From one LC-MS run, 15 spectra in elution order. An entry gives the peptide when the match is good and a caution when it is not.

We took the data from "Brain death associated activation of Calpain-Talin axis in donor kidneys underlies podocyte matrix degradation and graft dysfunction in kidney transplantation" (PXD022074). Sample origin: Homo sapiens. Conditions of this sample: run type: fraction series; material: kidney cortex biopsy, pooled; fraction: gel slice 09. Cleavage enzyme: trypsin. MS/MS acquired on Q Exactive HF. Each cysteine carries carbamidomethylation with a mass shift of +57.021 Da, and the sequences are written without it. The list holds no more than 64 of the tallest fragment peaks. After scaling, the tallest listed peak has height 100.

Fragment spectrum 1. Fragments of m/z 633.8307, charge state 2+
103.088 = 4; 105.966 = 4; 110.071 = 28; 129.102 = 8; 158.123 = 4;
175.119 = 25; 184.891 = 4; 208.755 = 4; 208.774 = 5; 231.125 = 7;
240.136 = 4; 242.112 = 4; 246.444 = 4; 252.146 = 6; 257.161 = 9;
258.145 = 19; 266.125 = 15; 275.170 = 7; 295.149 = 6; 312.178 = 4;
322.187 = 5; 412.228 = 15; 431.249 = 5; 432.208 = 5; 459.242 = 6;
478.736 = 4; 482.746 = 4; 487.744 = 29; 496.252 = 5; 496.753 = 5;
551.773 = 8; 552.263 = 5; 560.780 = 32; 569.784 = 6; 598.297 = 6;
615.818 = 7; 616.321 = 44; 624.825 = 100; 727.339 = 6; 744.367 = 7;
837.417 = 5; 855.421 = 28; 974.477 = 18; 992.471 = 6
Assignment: (ac)-AQAREEKHQK
Chance of being right: 90%
Cleavages seen: 6 of 9
Order not fixed by the main ion series: A1-Q2, A3-E5
What each peak is: 275.170 is y2; 412.228 is y3; 242.112 is b2; 598.297 is b5; 727.339 is b6; 855.421 is b7; 496.753 is b8^2+; 560.780 is b9^2+; 129.102 is y1-18; 257.161 is y2-18; 258.145 is y2-17; 837.417 is b7-18; 974.477 is b8-18; 487.744 is b8-18^2+; 551.773 is b9-18^2+; 552.263 is b9-17^2+; 624.825 is parent-18^2+; 266.125 is HQ internal; 110.071 is imm(H)

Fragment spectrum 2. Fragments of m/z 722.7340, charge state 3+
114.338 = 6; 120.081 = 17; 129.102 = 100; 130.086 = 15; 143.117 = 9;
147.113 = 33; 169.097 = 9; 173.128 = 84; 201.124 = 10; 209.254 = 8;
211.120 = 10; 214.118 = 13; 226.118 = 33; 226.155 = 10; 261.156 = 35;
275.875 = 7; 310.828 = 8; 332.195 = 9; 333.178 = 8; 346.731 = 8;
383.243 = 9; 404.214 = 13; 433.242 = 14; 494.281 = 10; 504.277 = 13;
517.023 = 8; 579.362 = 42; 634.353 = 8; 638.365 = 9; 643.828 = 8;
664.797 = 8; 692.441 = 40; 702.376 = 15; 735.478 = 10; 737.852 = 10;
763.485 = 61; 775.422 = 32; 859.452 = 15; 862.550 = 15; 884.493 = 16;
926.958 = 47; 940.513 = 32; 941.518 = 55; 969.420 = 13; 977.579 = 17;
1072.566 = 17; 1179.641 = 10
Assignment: (ac)-ARIPVIAVDSDKNQLATANK
Chance of being right: 65%
Alternative assignments: none of these 35%
What each peak is: 147.113 is y1; 261.156 is y2; 332.195 is y3; 433.242 is y4; 504.277 is y5; 859.452 is y8; 494.281 is y9^2+; 383.243 is b3; 579.362 is b5; 692.441 is b6; 346.731 is b6^2+; 763.485 is b7; 862.550 is b8; 977.579 is b9; 1179.641 is b11; 775.422 is b14^2+; 129.102 is y1-18; 130.086 is y1-17; 643.828 is y12-18^2+; 940.513 is y18-17^2+; 702.376 is b13-18^2+

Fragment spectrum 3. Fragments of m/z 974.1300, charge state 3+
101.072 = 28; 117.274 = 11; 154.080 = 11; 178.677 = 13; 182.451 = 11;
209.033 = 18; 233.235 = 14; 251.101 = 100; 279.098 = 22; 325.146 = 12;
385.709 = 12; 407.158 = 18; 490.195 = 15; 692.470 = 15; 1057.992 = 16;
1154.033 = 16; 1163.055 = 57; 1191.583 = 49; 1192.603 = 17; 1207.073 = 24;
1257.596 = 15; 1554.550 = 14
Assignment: DYQTSPLLETQAEDHPPRLYGCSNK with an M+1 precursor
Chance of being right: 60%
Alternative assignments: none of these 40%
What each peak is: 1191.583 is y10; 1057.992 is y18^2+; 1163.055 is y20^2+; 279.098 is b2; 407.158 is b3; 1154.033 is y20-18^2+; 490.195 is b4-18; 251.101 is a2; 101.072 is imm(Q)

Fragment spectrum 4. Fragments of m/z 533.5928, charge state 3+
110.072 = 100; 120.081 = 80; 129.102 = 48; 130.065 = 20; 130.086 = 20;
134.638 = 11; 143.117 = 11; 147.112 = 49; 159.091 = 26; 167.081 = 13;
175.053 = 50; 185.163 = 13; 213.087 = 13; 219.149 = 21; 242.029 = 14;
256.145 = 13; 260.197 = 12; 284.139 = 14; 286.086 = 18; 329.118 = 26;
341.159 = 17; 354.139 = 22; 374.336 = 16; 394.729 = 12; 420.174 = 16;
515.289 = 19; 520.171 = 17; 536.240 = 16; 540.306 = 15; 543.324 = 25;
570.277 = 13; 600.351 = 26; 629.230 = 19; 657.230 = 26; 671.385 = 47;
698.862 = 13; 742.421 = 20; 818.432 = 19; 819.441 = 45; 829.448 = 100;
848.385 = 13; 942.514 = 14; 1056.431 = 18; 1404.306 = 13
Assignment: (ac)-CTTDHISAAGPWLK
Chance of being right: 90%
Cleavages seen: 10 of 13
Protein match: Aconitate hydratase, mitochondrial (ACO2, Q99798)
Position in protein: 592-605
Order not fixed by the main ion series: T2-D4, P11-W12
What each peak is: 147.112 is y1; 260.197 is y2; 543.324 is y4; 600.351 is y5; 671.385 is y6; 742.421 is y7; 829.448 is y8; 540.306 is y10^2+; 698.862 is y13^2+; 520.171 is b4; 657.230 is b5; 329.118 is b5^2+; 1056.431 is b10; 129.102 is y1-18; 130.086 is y1-17; 286.086 is b2-18; 420.174 is b7-18^2+; 175.053 is a1; 629.230 is a5; 256.145 is PW-28 internal; 284.139 is PW internal; 341.159 is GPW internal; 354.139 is TDH internal; 110.072 is imm(H); 159.091 is imm(W)

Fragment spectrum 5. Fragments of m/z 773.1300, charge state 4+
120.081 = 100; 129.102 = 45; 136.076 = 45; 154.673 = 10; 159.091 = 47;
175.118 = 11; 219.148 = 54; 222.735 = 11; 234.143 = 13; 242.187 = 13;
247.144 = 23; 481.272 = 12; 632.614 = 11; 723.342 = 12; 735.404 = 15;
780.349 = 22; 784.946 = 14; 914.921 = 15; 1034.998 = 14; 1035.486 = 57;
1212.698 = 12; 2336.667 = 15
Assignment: LKKPDQAIKGDQFVFYEDWGENM(ox)VSK with an M+1 precursor
Chance of being right: 60%
Alternative assignments: none of these 40%
What each peak is: 234.143 is y2; 723.342 is y6; 780.349 is y7; 242.187 is b2; 735.404 is b13^2+; 784.946 is b14^2+; 129.102 is y1-18; 219.148 is FV-28 internal; 247.144 is FV internal; 120.081 is imm(F); 136.076 is imm(Y); 159.091 is imm(W)

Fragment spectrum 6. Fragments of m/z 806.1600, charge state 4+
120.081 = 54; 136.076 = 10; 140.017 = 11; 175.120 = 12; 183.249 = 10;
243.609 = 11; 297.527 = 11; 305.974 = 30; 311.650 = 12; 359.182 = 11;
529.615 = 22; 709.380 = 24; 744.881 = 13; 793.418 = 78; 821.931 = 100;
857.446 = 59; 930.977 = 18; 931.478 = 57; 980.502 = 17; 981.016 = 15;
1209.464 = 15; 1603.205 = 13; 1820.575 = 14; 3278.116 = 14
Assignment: QYLVFHDGDSVVFAGPAGNSVETRGELLSR with an M+1 precursor
Chance of being right: 90%
Cleavages seen: 8 of 29
Protein match: Acylamino-acid-releasing enzyme (APEH, P13798)
Position in protein: 66-95
Order not fixed by the main ion series: Q1-V11, G18-S29
What each peak is: 175.120 is y1; 709.380 is y13^2+; 744.881 is y14^2+; 793.418 is y15^2+; 821.931 is y16^2+; 857.446 is y17^2+; 930.977 is y18^2+; 980.502 is y19^2+; 120.081 is imm(F); 136.076 is imm(Y); 931.478 is y18^2+ M+1

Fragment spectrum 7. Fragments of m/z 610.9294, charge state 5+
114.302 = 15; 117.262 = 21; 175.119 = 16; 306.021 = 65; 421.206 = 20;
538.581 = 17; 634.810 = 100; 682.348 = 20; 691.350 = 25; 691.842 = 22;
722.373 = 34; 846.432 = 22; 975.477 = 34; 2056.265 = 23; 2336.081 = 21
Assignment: FRGHLDNISNNLLIGAINIEN(deam)GKANSVR
Chance of being right: 45%
Alternative assignments: FRGHLDNISNNLLIGAINIENGKAN(deam)SVR 5%; none of these 50%
What each peak is (top candidate): 175.119 is y1; 846.432 is y8; 975.477 is y9; 722.373 is y14^2+; 634.810 is b11^2+; 691.350 is b12^2+; 682.348 is b12-18^2+

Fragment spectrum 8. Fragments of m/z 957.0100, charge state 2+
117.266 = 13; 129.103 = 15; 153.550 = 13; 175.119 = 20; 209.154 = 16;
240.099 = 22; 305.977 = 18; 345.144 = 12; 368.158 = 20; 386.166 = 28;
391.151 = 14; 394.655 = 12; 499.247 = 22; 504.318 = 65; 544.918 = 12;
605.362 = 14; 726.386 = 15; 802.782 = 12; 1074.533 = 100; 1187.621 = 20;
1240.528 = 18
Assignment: (ac)-NTQIQVLPEGGETPIFK
Chance of being right: 40%
Alternative assignments: none of these 60%
What each peak is: 504.318 is y4; 605.362 is y5; 1074.533 is y10; 1187.621 is y11; 386.166 is b3; 499.247 is b4; 726.386 is b6; 129.103 is y1-18; 240.099 is b2-18; 368.158 is b3-18

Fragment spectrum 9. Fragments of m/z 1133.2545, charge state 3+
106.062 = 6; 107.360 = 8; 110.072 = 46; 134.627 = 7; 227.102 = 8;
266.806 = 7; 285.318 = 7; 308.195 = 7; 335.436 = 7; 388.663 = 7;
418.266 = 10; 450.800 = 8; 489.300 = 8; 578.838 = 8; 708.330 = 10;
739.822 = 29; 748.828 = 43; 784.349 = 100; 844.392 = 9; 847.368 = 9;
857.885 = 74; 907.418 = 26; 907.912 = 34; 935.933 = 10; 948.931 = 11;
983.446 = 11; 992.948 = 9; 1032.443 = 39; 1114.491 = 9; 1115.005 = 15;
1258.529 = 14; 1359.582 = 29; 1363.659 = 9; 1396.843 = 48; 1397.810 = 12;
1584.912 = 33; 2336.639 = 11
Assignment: (ac)-NFTGRNDANPETHAFVTSPEIVTALAIAGTLK
Chance of being right: 30%
Alternative assignments: none of these 70%
What each peak is: 418.266 is y4; 489.300 is y5; 1396.843 is y14; 1584.912 is y16; 847.368 is b7; 1032.443 is b9; 1258.529 is b11; 1359.582 is b12; 748.828 is b13^2+; 784.349 is b14^2+; 857.885 is b15^2+; 907.418 is b16^2+; 1114.491 is b20^2+; 739.822 is b13-18^2+; 948.931 is b17-18^2+; 992.948 is b18-17^2+; 227.102 is PE internal; 110.072 is imm(H); 907.912 is b16^2+ M+1

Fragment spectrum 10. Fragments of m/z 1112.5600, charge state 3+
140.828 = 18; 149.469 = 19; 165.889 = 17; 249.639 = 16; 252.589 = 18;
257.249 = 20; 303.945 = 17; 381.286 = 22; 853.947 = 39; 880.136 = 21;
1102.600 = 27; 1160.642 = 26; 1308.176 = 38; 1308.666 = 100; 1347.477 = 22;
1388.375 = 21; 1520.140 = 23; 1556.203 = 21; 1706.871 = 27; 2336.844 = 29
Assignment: LGFSNSN(deam)PAQDLERVPPGLLALDNMLYFSR
Chance of being right: 25%
Alternative assignments: LGFSN(deam)SNPAQDLERVPPGLLALDNMLYFSR 20%; LGFSNSNPAQDLERVPPGLLALDNMLYFSR with an M+1 precursor 10%; none of these 45%
What each peak is (top candidate): 1706.871 is y15; 853.947 is y15^2+; 1102.600 is y19^2+; 1308.176 is y23^2+; 1308.666 is y23^2+ M+1

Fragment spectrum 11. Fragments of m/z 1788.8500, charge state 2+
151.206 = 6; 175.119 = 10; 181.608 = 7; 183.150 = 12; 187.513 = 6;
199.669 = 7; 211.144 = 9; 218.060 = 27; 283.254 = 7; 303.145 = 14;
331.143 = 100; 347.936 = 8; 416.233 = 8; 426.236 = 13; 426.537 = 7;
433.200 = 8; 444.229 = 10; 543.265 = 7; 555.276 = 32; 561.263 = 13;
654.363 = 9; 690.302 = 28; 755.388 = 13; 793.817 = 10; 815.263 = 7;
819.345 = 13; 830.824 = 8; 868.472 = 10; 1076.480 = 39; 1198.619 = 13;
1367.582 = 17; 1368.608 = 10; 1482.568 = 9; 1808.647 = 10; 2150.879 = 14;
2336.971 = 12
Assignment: CGILPISQESLLLGDVAYYDYQGSLEEQEER with an M+2 precursor
Chance of being right: 90%
Cleavages seen: 13 of 30
Protein match: Gamma-adducin (ADD3, Q9UEY8)
Position in protein: 245-275
Order not fixed by the main ion series: C1-G2, P5-I6, S7-L11, G14-D20, Y21-Q22, G23-L25
What each peak is: 175.119 is y1; 433.200 is y3; 561.263 is y4; 690.302 is y5; 819.345 is y6; 1076.480 is y9; 1367.582 is y11; 2150.879 is y18; 218.060 is b2; 331.143 is b3; 444.229 is b4; 654.363 is b6; 1198.619 is b11; 303.145 is a3; 416.233 is a4; 183.150 is LP-28 internal; 211.144 is LP internal; 426.236 is PISQ internal; 555.276 is PISQE internal

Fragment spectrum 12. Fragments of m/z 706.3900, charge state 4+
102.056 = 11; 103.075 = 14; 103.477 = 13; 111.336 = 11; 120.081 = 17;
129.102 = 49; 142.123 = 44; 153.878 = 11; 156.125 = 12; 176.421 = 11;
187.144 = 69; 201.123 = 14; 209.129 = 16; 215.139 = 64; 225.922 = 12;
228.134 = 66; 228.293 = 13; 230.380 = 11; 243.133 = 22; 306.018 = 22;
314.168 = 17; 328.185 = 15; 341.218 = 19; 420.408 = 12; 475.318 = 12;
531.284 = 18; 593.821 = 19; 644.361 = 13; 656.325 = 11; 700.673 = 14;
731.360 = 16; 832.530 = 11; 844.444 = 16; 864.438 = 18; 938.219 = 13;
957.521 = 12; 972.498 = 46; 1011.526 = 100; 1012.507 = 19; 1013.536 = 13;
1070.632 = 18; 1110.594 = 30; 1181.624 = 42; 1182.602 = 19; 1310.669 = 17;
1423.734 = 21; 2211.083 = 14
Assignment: LTSSVKELGGVDLVIEAVFEEMSLKK with an M+1 precursor
Chance of being right: 90%
Cleavages seen: 9 of 25
Protein match: Peroxisomal bifunctional enzyme (EHHADH, Q08426)
Position in protein: 365-390
Order not fixed by the main ion series: L1-T2, S3-D12, L13-V14, E20-M22, S23-K26
What each peak is: 475.318 is y4; 864.438 is y7; 1011.526 is y8; 1110.594 is y9; 1181.624 is y10; 1310.669 is y11; 1423.734 is y12; 215.139 is b2; 593.821 is b12^2+; 129.102 is y1-18; 187.144 is a2; 228.134 is LGG internal; 328.185 is VDL internal; 102.056 is imm(E); 120.081 is imm(F)

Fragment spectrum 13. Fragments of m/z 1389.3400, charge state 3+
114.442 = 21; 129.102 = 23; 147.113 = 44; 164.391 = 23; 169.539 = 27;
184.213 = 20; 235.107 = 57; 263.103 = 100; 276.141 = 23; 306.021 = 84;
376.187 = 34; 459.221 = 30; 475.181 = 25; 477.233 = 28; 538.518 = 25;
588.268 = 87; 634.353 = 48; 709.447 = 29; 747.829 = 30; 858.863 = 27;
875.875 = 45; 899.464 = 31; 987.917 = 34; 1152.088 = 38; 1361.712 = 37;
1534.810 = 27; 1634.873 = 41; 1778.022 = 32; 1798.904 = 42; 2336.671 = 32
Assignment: DFITEICKDDQEQQLEFGAVYTATITEIRDTGVMVK with an M+2 precursor
Chance of being right: 80%
Alternative assignments: none of these 20%
What each peak is: 147.113 is y1; 634.353 is y6; 1634.873 is y15; 899.464 is y16^2+; 263.103 is b2; 376.187 is b3; 477.233 is b4; 747.829 is b12^2+; 875.875 is b14^2+; 129.102 is y1-18; 459.221 is b4-18; 588.268 is b5-18; 235.107 is a2

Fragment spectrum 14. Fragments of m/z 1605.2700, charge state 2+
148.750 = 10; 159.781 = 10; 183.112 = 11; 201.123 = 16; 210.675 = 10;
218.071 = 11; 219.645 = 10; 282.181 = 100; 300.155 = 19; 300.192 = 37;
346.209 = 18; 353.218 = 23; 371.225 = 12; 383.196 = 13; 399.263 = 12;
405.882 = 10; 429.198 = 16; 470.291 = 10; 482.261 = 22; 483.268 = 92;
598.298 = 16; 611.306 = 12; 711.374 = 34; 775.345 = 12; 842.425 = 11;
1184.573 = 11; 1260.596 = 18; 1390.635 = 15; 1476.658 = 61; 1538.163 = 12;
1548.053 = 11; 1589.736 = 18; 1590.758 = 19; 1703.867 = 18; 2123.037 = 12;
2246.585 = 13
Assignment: VTVVAEENPFSMAMLLSEECFILDHGAAK with an M+1 precursor
Chance of being right: 90%
Cleavages seen: 13 of 28
Protein match: Scinderin (SCIN, Q9Y6U3)
Position in protein: 263-291
Order not fixed by the main ion series: V1-T2, E6-N8, P9-F10, S11-L15, S17-E18, E19-I22, G26-K29
What each peak is: 346.209 is y4; 483.268 is y5; 598.298 is y6; 711.374 is y7; 1260.596 is y11; 1476.658 is y13; 1589.736 is y14; 2123.037 is y19; 201.123 is b2; 300.192 is b3; 399.263 is b4; 470.291 is b5; 842.425 is b8; 183.112 is b2-18; 282.181 is b3-18; 300.155 is VAE internal; 429.198 is VAEE internal

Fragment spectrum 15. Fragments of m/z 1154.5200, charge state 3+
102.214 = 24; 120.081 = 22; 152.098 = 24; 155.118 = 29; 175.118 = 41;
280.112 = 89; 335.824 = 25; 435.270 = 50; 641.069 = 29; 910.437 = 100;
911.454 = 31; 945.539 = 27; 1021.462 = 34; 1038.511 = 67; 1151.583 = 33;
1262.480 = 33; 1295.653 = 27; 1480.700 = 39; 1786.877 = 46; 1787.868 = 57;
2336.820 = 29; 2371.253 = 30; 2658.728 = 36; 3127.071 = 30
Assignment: CFQQDDAHIFCTTDQLEAEIQSCLDFLR with an M+1 precursor
Chance of being right: 55%
Alternative assignments: none of these 45%
What each peak is: 175.118 is y1; 435.270 is y3; 910.437 is y7; 1038.511 is y8; 1151.583 is y9; 1480.700 is y12; 1021.462 is y8-17; 280.112 is a2; 120.081 is imm(F)